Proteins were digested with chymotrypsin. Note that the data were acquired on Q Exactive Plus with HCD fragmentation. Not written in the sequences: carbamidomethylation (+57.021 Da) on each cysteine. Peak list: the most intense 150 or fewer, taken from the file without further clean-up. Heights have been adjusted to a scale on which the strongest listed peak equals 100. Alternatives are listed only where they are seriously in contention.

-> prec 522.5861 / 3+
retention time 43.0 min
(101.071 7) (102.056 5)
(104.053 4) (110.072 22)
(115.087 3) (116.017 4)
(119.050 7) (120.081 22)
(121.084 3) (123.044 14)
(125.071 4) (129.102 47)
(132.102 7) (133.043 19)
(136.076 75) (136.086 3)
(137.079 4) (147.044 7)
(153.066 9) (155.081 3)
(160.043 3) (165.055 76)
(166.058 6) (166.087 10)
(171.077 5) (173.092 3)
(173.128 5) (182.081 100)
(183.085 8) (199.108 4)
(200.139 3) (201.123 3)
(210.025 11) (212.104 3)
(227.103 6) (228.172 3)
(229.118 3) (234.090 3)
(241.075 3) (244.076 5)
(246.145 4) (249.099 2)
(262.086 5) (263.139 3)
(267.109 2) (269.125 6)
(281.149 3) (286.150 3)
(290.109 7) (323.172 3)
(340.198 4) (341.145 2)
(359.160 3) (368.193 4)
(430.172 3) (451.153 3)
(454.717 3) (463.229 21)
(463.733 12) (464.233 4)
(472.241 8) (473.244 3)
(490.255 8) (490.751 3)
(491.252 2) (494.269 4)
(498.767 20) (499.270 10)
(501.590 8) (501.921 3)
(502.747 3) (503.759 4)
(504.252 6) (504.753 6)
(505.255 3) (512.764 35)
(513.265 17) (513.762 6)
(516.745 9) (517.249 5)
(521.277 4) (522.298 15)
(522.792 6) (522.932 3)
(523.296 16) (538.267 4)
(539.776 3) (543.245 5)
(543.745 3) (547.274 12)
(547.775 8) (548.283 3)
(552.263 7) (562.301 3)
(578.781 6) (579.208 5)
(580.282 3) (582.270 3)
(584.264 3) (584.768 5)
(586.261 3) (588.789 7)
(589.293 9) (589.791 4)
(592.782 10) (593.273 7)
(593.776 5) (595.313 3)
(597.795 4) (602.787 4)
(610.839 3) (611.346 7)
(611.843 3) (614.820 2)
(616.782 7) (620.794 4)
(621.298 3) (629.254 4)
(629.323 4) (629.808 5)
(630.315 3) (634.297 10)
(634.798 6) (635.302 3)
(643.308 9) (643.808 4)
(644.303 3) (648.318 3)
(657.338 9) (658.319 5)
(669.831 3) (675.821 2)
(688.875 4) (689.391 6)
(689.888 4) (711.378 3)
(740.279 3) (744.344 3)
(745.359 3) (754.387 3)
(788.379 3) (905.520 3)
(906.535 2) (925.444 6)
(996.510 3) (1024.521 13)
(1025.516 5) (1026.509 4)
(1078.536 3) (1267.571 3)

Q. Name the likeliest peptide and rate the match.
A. {"VKEHYPNGVCTVY": 0.99}

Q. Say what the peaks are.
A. 102.056 is imm E | 110.072 is imm H | 133.043 is imm C(cam) | 136.076 is imm Y | 137.079 is imm Y M+1 | 182.081 is y1 | 183.085 is y1 M+1 | 228.172 is b2 | 263.139 is y2-H2O | 269.125 is int. PNG | 281.149 is y2 | 368.193 is int. PNGV | 430.172 is int. EHY | 454.717 is b8-NH3²⁺ | 463.229 is b8²⁺ | 463.733 is b8²⁺ M+1 | 464.233 is b8²⁺ M+2 | 494.269 is b4 | 503.759 is b9-H2O²⁺ | 504.252 is b9-NH3²⁺ | 504.753 is b9-NH3²⁺ M+1 | 505.255 is b9-NH3²⁺ M+2 | 512.764 is b9²⁺ | 513.265 is b9²⁺ M+1 | 513.762 is b9²⁺ M+2 | 584.264 is b10-NH3²⁺ | 592.782 is b10²⁺ | 634.297 is b11-H2O²⁺ | 634.798 is b11-H2O²⁺ M+1 | 635.302 is b11-H2O²⁺ M+2 | 643.308 is b11²⁺ | 643.808 is b11²⁺ M+1 | 657.338 is b5 | 754.387 is b6 | 925.444 is b8 | 1024.521 is b9 | 1025.516 is b9 M+1 | 1267.571 is b11-H2O

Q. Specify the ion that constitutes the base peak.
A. mz=182.081; ion=y1; description=the last residue (Y), charge 1+